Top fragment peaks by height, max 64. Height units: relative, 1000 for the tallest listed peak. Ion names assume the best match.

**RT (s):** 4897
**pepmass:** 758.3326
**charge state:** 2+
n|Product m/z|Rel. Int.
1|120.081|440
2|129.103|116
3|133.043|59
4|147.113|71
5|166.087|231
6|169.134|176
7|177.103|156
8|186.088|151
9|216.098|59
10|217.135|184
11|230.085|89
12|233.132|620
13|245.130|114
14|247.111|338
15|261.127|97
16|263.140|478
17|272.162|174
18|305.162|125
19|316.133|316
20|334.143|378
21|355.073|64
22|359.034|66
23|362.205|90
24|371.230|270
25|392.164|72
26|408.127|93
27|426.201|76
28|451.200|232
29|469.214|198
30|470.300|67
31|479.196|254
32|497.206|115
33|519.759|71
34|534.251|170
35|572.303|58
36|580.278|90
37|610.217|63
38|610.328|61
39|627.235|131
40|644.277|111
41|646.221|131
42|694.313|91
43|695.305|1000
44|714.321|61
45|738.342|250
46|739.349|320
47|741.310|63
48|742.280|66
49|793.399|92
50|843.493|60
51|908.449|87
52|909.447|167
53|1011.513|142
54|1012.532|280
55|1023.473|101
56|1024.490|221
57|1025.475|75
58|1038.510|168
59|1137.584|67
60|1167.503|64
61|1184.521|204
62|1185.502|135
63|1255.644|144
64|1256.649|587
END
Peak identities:
m/z 147.113: y1+ +K
m/z 362.205: y3+ +NT
m/z 534.251: y5+ +GD
m/z 738.342: y7+ +GF
m/z 908.449: y9+ +GL
m/z 1023.473: y10+ +D
m/z 186.088: b3+ +GAG
m/z 129.103: y1-H2O+
m/z 120.081: imm(F)
m/z 133.043: imm(C(cam))
Possible identities:
#1 GAGFC[Carbamidomethyl]DGLGFGDNTK - fairly high, 90%
Calculated mass: 1514.6460 Da; Error: +3.1 ppm; Intensity explained: 14%; Cleavages seen: 7 of 14; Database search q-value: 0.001; Measured neutral mass: 1514.651 Da; Cleavage: one end was not made by the enzyme

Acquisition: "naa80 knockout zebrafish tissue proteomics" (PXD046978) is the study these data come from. Source species: Danio rerio. Recorded for this sample: material: gut; genotype: wild type. Digested with trypsin. Note that the data were acquired on Orbitrap Exploris 480 with HCD fragmentation.